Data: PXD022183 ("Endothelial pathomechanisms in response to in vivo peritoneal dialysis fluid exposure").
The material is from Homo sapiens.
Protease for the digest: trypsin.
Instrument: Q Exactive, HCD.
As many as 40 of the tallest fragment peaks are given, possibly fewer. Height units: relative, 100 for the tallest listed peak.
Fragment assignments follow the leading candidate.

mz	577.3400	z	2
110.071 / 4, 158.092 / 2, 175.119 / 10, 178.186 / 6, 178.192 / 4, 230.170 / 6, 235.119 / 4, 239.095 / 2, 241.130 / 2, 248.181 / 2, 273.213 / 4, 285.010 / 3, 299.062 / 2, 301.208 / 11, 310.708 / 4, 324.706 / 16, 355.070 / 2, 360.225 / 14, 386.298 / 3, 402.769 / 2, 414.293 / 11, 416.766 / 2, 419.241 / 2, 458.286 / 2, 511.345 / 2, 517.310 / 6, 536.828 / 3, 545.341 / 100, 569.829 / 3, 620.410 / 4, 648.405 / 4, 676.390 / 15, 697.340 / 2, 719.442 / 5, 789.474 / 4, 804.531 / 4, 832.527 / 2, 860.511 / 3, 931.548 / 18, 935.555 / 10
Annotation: H immonium at 110.071; y_1-NH3 at 158.092; y_1 at 175.119; whole tag at 230.170; a_1 at 273.213; b_1 at 301.208; b_4(2+) at 324.706; b_5(2+) at 360.225; a_2 at 386.298; b_2 at 414.293; b_6(2+) at 416.766; int LPHA at 419.241; b_3 at 511.345; precursor-CH4SO(2+) at 545.341; a_4 at 620.410; b_4 at 648.405; y_6-CH4SO at 676.390; b_5 at 719.442; y_7-CH4SO at 789.474; a_6 at 804.531; b_6 at 832.527
Proposed sequence: [TMT6plex]-ALPHAIM[Oxidation]R - firm, 99%
Modifications: a TMT 6/10/11-plex tag on the N-terminus and oxidation on M7
Precursor error: +1.2 ppm
Matched intensity: 74%
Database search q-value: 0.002
Measured neutral mass: 1152.665 Da
Specificity: one end was not made by the enzyme